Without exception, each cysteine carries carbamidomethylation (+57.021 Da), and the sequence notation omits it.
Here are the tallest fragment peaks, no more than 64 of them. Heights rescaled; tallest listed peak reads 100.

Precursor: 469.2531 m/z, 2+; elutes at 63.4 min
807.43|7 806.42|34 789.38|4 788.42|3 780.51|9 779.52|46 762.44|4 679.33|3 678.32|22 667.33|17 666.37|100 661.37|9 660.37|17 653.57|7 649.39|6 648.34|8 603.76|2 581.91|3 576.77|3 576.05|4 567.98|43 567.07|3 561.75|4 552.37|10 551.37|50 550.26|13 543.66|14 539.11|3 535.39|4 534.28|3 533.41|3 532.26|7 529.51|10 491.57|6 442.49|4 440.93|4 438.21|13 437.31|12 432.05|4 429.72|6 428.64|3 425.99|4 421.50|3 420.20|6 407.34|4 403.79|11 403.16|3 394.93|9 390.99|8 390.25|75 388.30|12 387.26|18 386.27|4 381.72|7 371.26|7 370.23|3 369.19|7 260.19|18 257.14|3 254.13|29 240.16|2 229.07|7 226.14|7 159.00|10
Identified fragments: 666.37 y5+ | 390.25 y6++ | 551.37 y4+ | 779.52 y6+ | 806.42 b7+ | 254.13 b3-H2O+ | 678.32 b6+ | 260.19 y2+ | 387.26 b4+ | 660.37 b6-H2O+ | 667.33 y5+ M+1 | 550.26 b5+ | 388.30 y3+ | 403.79 b7++ | 552.37 y4+ M+1 | 159.00 b2+ | 661.37 b6-H2O+ M+1 | 780.51 y6+ M+1 | 648.34 y5-H2O+ | 371.26 y3-NH3+ | 807.43 b7+ M+1 | 532.26 b5-H2O+ | 369.19 b4-H2O+ | 789.38 b7-NH3+ | 762.44 y6-NH3+ | 788.42 b7-H2O+ | 533.41 b5-H2O+ M+1 | 679.33 b6+ M+1
ID: GTIDYQKL
Estimated probability: 99%
Matched intensity: 70% | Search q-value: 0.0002 | Source protein: Probable 26S proteasome subunit rpt4 (rpt4, O74445) | Measured neutral mass: 936.492 Da

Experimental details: The biological material was derived from Schizosaccharomyces pombe OY26. The study compares proteases alternative to trypsin (elastase, AspN, GluC, chymotrypsin, proteinase K), alone or in sequential digestion with trypsin, for protein identification and sequence coverage in fission yeast whole cell lysates. The runs deposited here are replicate digests of one lysate with AspN or GluC. The sample: strain: oy26; material: whole cell lysate; extract: in-gel digest with GluC. The protease used was Glu-C. Run on LTQ Orbitrap Elite, fragmented with CID. Fragment masses are of low resolution, good to about 0.5 m/z.